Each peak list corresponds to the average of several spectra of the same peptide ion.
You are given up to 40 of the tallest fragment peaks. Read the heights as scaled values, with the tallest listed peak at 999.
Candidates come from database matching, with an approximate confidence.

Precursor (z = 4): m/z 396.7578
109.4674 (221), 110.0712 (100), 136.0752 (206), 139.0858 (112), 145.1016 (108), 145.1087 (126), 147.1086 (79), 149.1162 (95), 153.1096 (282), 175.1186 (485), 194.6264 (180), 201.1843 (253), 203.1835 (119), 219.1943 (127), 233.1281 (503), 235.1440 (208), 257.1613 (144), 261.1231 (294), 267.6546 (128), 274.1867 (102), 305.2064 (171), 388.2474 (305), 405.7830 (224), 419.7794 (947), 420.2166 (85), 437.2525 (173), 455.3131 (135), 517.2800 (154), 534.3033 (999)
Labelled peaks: 175.1186 y1 +R; 274.1867 y2 +V; 437.2525 y3 +Y; 534.3033 y4 +P; 267.6546 y4++; 419.7794 b2++ +(itraq8)-TK(itraq8); 257.1613 y2-NH3; 517.2800 y4-NH3; 233.1281 int. PY-CO; 261.1231 int. PY; 136.0752 imm(Y); 305.2064 tag ion
Possible peptides:
#1 (itraq8)-TK(itraq8)VIPYVR (confidence 0.99)
Chemical formula: C60[13C]14H126N18[15N]2O17; Theoretical neutral mass: 1583.0020 Da; Intensity explained: 61%; Order not fixed by the main ion series: T1-K2, V3-I4

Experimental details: Organism: Arabidopsis thaliana. The method of fragmentation was HCD.